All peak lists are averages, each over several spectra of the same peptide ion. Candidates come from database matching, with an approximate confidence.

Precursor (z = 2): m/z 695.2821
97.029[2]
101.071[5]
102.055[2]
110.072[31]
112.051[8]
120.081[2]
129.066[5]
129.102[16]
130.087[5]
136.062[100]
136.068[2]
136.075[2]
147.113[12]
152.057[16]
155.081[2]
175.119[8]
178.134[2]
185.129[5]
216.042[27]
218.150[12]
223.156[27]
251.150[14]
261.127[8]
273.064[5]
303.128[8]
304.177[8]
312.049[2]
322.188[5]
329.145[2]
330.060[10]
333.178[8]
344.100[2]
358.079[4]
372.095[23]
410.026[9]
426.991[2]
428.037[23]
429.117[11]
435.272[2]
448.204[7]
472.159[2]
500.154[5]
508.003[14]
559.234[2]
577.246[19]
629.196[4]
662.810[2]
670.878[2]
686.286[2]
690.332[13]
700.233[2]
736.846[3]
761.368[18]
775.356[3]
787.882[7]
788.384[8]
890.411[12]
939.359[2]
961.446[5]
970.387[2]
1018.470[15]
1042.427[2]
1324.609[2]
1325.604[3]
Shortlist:
- AGY[Phospho]GAEAIEDDAK	very high
Modifications: phosphorylation on Y3 | Calculated monoisotopic mass: 1388.5497 Da | Taxon: Escherichia coli | Residues whose order the peaks leave open: A1-G2
Annotated peaks: 101.071 [a_2], 102.055 [imm. E], 129.066 [b_2], 129.102 [y_1-H2O], 130.087 [y_1-NH3], 136.075 [imm. Y], 147.113 [y_1], 216.042 [imm. Y(ph)], 218.150 [y_2], 329.145 [int GAEA], 333.178 [y_3], 344.100 [a_3], 358.079 [int GY[Phospho]G], 372.095 [b_3], 429.117 [b_4], 448.204 [y_4], 472.159 [a_5], 500.154 [b_5], 559.234 [y_5-H2O], 577.246 [y_5], 629.196 [b_6], 690.332 [y_6], 700.233 [b_7], 761.368 [y_7], 890.411 [y_8], 961.446 [y_9], 1018.470 [y_10]

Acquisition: Organism of origin: Escherichia coli. Note that fragmentation was by HCD.